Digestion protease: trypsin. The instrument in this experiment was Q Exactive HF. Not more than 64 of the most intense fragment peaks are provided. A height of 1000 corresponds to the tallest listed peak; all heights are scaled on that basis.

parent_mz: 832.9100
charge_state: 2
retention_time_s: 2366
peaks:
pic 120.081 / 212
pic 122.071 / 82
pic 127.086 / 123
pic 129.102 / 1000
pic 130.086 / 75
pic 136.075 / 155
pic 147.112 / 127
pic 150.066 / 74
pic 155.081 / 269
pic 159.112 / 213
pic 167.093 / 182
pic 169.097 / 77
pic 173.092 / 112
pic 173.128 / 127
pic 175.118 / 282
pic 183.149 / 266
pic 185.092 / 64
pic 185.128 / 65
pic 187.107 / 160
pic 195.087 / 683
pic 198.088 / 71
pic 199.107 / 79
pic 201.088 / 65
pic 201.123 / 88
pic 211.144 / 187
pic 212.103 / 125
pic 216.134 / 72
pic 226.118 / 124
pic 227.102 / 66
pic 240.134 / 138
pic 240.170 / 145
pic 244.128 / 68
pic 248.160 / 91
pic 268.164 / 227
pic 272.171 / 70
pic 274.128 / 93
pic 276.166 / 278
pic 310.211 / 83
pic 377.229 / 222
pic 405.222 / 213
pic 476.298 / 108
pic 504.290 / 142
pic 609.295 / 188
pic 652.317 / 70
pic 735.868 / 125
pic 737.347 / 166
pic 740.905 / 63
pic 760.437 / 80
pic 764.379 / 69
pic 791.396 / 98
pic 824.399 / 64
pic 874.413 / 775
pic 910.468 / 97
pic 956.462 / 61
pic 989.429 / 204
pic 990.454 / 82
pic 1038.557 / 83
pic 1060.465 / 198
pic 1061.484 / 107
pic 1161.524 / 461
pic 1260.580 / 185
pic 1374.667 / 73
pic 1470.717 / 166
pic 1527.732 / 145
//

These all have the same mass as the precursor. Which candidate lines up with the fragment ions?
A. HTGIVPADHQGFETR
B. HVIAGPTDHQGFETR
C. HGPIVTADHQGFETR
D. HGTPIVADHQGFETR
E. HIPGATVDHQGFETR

Candidate C, HGPIVTADHQGFETR. Matched b and y fragment ions: 10 for A, 9 for B, 17 for C, 13 for D and 11 for E.

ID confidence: 99%
Assigned peaks:
  175.12 y1 +R
  276.17 y2 +T
  609.30 y5 +GFE
  737.35 y6 +Q
  874.41 y7 +H
  989.43 y8 +D
  1060.47 y9 +A
  1161.52 y10 +T
  1260.58 y11 +V
  1470.72 y13 +PI
  735.87 y13(2+)
  1527.73 y14 +G
  764.38 y14(2+)
  195.09 b2 +HG
  405.22 b4 +PI
  504.29 b5 +V
  791.40 b8 +TAD
  274.13 b3-H2O
  910.47 b9-H2O
  167.09 a2
  377.23 a4
  476.30 a5
  824.40 precursor-NH3(2+)
  127.09 internal-GP-CO
  155.08 internal-GP
  173.09 internal-TA
  173.13 internal-VT-CO
  183.15 internal-PI-CO
  201.12 internal-VT
  211.14 internal-PI
  268.16 internal-GPI
  310.21 internal-PIV
  120.08 immonium F